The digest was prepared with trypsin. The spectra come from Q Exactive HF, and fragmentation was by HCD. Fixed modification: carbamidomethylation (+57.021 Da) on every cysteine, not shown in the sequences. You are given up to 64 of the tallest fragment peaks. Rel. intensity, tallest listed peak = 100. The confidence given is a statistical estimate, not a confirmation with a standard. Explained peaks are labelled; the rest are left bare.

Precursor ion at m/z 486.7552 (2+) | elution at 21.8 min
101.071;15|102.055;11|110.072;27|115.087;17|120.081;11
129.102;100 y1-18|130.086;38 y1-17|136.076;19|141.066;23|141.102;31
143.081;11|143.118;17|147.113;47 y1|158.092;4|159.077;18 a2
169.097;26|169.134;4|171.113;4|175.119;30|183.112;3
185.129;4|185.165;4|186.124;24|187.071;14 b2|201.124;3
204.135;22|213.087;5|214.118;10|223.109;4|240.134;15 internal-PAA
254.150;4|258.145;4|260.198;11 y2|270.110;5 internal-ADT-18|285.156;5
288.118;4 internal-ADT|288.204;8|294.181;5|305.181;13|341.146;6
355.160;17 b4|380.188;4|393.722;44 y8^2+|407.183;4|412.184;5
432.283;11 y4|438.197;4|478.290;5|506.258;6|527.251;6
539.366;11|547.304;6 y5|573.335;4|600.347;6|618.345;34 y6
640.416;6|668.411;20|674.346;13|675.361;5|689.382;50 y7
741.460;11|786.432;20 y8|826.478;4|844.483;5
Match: ADPAADTALK (almost certain)
Modified residues: none | Mass error: +3.6 ppm | Intensity explained: 47% | Cleavages seen: 7 of 9 | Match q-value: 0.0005 | Precursor neutral mass: 971.496 Da